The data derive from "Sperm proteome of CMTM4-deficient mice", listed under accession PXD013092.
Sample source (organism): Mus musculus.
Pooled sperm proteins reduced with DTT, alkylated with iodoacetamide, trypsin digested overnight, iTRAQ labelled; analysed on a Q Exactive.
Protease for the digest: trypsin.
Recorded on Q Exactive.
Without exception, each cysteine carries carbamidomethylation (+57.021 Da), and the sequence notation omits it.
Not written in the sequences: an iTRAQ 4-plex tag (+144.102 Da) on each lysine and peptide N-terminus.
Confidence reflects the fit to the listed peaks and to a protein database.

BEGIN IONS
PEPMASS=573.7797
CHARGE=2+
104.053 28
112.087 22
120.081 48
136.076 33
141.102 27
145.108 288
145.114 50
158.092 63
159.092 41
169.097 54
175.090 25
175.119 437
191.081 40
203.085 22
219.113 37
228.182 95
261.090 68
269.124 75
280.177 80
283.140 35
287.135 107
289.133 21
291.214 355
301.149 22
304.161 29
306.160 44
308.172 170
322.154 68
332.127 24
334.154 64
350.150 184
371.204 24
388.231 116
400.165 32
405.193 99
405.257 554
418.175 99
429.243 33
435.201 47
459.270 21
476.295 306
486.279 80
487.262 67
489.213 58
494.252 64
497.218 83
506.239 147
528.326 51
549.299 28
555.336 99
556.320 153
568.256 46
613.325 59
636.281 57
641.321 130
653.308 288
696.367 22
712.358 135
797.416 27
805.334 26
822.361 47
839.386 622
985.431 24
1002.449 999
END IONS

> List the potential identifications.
{"YWFAMER": "99%"}

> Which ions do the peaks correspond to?
839.386 (y6+) | 175.119 (y1+) | 653.308 (y5+) | 145.108 (tag ion) | 308.172 (b1+) | 506.239 (y4+) | 712.358 (b4+) | 641.321 (b3+) | 287.135 (y2-NH3+) | 405.193 (int(WFA)) | 418.175 (y3-NH3+) | 280.177 (a1+) | 494.252 (b2+) | 158.092 (y1-NH3+) | 613.325 (a3+) | 489.213 (y4-NH3+) | 636.281 (y5-NH3+) | 120.081 (imm. F) | 435.201 (y3+) | 822.361 (y6-NH3+) | 159.092 (imm. W) | 136.076 (imm. Y) | 304.161 (y2+) | 104.053 (imm. M) | 332.127 (int(AME)) | 112.087 (imm. R-NH3)